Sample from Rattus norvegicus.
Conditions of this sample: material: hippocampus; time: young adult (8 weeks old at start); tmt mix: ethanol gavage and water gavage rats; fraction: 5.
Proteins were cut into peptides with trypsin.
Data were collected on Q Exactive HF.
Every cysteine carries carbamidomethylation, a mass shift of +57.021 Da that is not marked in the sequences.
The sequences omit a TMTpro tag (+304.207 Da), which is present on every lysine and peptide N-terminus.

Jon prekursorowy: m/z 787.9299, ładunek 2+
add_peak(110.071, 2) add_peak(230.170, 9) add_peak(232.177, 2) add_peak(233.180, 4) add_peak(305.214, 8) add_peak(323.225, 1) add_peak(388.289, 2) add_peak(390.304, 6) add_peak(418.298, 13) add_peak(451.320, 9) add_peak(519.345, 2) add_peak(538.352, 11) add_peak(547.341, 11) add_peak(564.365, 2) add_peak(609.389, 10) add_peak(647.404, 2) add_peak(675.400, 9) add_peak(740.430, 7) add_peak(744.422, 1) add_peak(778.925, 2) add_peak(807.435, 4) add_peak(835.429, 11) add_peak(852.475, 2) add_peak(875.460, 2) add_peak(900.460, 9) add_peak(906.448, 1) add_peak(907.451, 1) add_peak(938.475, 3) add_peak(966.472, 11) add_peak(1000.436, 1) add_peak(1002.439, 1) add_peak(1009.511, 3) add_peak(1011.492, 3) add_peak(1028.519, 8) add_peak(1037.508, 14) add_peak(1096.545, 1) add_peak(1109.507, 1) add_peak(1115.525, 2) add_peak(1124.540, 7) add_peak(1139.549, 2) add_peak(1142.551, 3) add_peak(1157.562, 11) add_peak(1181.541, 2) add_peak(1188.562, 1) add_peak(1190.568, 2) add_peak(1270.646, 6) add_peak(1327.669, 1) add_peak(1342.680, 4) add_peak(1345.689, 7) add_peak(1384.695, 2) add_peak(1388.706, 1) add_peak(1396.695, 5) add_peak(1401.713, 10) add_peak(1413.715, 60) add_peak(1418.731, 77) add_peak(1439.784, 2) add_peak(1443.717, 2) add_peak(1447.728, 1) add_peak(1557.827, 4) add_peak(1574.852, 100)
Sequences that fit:
- LEQCMASK, 99%
Formula: C54[13C]14H117N13[15N]4O20S2
Theoretical neutral mass: 1573.8453 Da
Precursor mass error: -0.1 ppm
Matched intensity: 55%
Bond coverage: 7 of 7
From protein: Exocyst complex component 4 (Exoc4, Q62824)
Position in protein: 141-148
Protein's organism: Rattus norvegicus
Peak identities: 305.21 tag ion, 390.30 a_1, 418.30 b_1, 451.32 y_1, 519.35 a_2, 538.35 y_2, 547.34 b_2, 609.39 y_3, 647.40 a_3, 675.40 b_3, 740.43 y_4, 778.93 precursor-H2O^2+, 807.44 a_4, 835.43 b_4, 900.46 y_5, 938.48 a_5, 966.47 b_5, 1009.51 a_6, 1011.49 y_6-NH3, 1028.52 y_6, 1037.51 b_6, 1096.55 a_7, 1124.54 b_7, 1139.55 y_7-H2O, 1157.56 y_7, 1574.85 precursor